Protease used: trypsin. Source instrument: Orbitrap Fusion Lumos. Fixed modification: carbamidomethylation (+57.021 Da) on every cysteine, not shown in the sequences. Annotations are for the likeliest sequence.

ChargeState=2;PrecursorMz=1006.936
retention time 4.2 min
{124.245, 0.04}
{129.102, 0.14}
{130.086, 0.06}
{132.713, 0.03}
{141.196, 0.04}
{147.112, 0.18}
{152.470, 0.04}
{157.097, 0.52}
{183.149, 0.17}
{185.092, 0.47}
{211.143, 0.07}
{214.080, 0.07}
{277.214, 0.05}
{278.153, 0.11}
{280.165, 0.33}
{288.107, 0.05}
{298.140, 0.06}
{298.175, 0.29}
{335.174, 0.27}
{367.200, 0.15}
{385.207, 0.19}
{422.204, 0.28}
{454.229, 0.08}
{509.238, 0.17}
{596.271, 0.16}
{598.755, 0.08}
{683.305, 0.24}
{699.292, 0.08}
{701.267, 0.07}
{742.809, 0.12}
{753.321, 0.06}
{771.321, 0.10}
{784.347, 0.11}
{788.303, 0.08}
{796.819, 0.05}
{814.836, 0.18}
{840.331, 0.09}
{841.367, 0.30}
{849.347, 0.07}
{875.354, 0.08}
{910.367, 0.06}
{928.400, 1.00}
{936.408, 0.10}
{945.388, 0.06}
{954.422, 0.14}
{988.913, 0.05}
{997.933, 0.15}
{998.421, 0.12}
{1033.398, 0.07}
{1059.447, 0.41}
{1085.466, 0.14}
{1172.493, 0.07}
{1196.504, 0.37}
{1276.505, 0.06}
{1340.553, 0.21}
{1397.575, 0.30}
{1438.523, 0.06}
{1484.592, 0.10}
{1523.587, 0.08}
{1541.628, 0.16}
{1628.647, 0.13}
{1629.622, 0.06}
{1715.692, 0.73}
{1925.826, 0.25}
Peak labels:
y1 +K: 147.112
y2 +M: 278.153
y3 +G: 335.174
y4 +S: 422.204
y5 +S: 509.238
y6 +S: 596.271
y7 +S: 683.305
y8 +T: 784.347
y9 +G: 841.367
y10 +S: 928.400
y11 +M: 1059.447
y12 +H: 1196.504
y12^2: 598.755
y14 +GS: 1340.553
y15 +G: 1397.575
y15^2: 699.292
y16 +S: 1484.592
y16^2: 742.809
y17 +G: 1541.628
y17^2: 771.321
y18 +S: 1628.647
y18^2: 814.836
y19 +S: 1715.692
y21 +PI: 1925.826
b2 +SP: 185.092
b3 +I: 298.175
b4 +S: 385.207
b11: 954.422
b12 +M: 1085.466
b13 +S: 1172.493
y1-H2O: 129.102
y1-NH3: 130.086
y19-H2O^2: 849.347
b3-H2O: 280.165
b4-H2O: 367.200
b5-H2O: 454.229
b11-H2O: 936.408
a2: 157.097
precursor-H2O^2: 997.933
precursor-NH3^2: 998.421
int PI-CO: 183.149
int PI: 211.143
Assignment: SPISSGSGGSHMSGTSSSSGMK (confidence 99%)
Formula: C77H129N25O34S2
Intensity explained: 88%
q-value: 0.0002
Order not shown by the fragments: G9-S10